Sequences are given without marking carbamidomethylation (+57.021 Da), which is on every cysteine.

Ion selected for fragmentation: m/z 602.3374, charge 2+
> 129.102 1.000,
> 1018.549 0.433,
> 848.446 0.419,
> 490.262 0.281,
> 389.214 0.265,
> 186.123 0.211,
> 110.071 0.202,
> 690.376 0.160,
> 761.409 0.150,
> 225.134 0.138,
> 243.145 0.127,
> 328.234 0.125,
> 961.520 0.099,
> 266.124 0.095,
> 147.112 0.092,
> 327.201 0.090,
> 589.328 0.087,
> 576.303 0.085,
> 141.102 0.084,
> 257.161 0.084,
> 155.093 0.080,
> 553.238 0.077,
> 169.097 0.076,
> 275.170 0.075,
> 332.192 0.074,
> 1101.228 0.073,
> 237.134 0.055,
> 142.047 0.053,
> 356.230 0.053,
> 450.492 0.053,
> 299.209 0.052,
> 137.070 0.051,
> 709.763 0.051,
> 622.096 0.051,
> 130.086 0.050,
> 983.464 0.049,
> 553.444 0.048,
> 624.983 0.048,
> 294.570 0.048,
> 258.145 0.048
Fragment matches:
y1 +K	147.112
y2 +Q	275.170
y3 +G	332.192
y4 +G	389.214
y5 +T	490.262
y6 +V	589.328
y7 +T	690.376
y8 +A	761.409
y9 +S	848.446
y10 +L	961.520
y11 +G	1018.549
b2 +GK	186.123
b3 +G	243.145
b4 +L	356.230
y1-H2O	129.102
y1-NH3	130.086
y2-H2O	257.161
y2-NH3	258.145
b2-NH3	169.097
b3-H2O	225.134
a4	328.234
int. KGL	299.209
What it could be:
  GKGLSATVTGGQK (99%)
Mods: none
Chemical formula: C50H90N16O18
Monoisotopic mass: 1202.6619 Da
Error: -1.4 ppm
Taxon: Homo sapiens
Residues the ladder does not order: G1-K2

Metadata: Source organism: Homo sapiens. Conditions of this sample: clinical group: histologically normal; time: adult; material: spinal cord; extract: basic reversed-phase peptide fractionation; method: basic reversed-phase fractionation, LTQ Orbitrap Elite; fraction: 23. Precursor fragmentation: HCD.